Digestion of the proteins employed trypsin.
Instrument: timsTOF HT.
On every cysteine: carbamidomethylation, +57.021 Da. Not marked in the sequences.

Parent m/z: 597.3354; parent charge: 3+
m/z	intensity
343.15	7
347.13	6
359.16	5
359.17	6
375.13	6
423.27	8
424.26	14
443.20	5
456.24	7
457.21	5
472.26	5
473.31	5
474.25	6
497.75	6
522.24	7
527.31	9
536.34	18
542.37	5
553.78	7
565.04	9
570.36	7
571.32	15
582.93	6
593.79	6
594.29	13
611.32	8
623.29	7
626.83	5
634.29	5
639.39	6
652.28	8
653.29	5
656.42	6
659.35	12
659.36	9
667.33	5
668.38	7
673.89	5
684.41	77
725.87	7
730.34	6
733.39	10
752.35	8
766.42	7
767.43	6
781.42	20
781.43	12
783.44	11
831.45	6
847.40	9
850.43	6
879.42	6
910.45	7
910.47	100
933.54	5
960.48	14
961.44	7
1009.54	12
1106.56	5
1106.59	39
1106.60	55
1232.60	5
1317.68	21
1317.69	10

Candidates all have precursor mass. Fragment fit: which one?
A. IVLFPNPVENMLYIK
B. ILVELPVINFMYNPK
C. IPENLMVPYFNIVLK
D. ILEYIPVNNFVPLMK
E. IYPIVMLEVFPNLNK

A; IVLFPNPVENMLYIK.

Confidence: near certain
Fragment annotation:
359.17: FPN internal
423.27: y3
473.31: b4
522.24: NMLY internal
536.34: y4
542.37: a5
570.36: b5
659.35: y11 2+
684.41: b6
781.43: y6
910.47: y7
1009.54: y8
1106.59: y9
1317.69: y11